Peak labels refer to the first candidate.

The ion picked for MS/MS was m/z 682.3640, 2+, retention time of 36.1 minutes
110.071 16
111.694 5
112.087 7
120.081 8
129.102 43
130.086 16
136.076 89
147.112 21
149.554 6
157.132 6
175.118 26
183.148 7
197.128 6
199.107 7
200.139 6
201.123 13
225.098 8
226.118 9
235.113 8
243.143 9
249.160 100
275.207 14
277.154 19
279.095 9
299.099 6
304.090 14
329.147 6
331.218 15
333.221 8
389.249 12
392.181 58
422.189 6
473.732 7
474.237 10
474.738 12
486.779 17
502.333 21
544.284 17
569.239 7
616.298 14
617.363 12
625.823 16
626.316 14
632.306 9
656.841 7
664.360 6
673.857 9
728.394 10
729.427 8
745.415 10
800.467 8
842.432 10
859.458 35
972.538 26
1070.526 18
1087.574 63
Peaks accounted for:
  147.11 y1 +K
  275.21 y2 +K
  389.25 y3 +N
  502.33 y4 +L
  617.36 y5 +D
  745.42 y6 +Q
  859.46 y7 +N
  972.54 y8 +L
  486.78 y8(2+)
  1087.57 y9 +D
  544.28 y9(2+)
  625.82 y10(2+) +Y
  277.15 b2 +LY
  392.18 b3 +D
  129.10 y1-H2O
  130.09 y1-NH3
  728.39 y6-NH3
  842.43 y7-NH3
  249.16 a2
  673.86 p-NH3(2+)
  243.14 int(NK)
  279.10 int(YD)
  136.08 Y immonium
Top candidate: LYDLNQDLNKK
Confidence: firm, 99%
Mass error: -0.6 ppm; Matched intensity: 67%; Bond coverage: 10 of 10; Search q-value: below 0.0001; Precursor neutral mass: 1362.713 Da; Stretches of unproven order: none

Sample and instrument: Biological source: Maribacter sp. MAR_2009_72. The study asks how particle-associated Maribacter strains degrade laminarin without a canonical polysaccharide utilization locus. Maribacter sp. MAR_2009_72 was grown on limiting casamino acids alone or with added laminarin, glucose or galactose, in triplicate cultures, and whole-cell proteomes were compared. Sample conditions: strain: MAR_2009_72 (DSM 29384); material: cells; medium: HaHa_100V with 0.3 g/L casamino acids; treatment: galactose; dose: 2 g/L; time: harvest at OD600 0.25. The digestion used trypsin. Data were collected with HCD fragmentation on Q Exactive HF.